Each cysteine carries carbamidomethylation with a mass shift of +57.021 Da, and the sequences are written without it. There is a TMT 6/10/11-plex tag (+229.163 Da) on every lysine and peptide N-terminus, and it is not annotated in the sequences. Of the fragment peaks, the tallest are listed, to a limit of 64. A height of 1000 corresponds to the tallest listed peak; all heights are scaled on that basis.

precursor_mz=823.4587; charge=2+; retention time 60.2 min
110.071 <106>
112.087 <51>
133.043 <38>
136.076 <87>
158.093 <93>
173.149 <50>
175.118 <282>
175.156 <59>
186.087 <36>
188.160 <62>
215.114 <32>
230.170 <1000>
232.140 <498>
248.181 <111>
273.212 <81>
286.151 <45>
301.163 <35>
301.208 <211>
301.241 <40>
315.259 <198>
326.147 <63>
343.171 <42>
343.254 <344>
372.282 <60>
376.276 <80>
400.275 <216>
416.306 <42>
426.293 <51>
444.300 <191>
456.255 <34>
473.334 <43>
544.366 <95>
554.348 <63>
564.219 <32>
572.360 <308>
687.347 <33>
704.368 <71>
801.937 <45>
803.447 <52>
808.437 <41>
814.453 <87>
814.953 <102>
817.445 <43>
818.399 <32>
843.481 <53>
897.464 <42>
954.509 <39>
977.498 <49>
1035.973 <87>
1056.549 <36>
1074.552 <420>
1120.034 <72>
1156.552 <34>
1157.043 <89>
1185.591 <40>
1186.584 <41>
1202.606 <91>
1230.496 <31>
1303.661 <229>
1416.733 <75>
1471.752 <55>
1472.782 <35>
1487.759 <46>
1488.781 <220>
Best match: LTQPSSVSGSLGQR (0.99)
PTMs: only the fixed ones | Chemical formula: C66[13C]4H121N20[15N]O24 | Error: +1.9 ppm | Cleavages seen: 7 of 13 | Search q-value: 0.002 | Residues whose order the peaks leave open: S8-Q13
Fragment ions:
R-NH3 immonium 112.087
y1-NH3 158.093
y1 175.118
int. GQ 186.087
whole tag 230.170
y2-NH3 286.151
a1 315.259
y3-NH3 343.171
b1 343.254
a2 416.306
b2-H2O 426.293
b2 444.300
y4-NH3 456.255
a3 544.366
b3-H2O 554.348
b3 572.360
y7-NH3 687.347
y7 704.368
p-H2O(2+) 814.453
p-NH3(2+) 814.953
b6 843.481
y10 977.498
y11-H2O 1056.549
y11 1074.552
y12-NH3 1185.591
y12-NH3 iso1 1186.584
y12 1202.606
y13 1303.661

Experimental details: Species: Bos taurus. Experimental condition: material: serum; time: 12-24 h after calving; mixed groups: retained placenta and physiologic puerperium samples plus pooled internal standard. Digestion enzyme: trypsin. The instrument used was Q Exactive.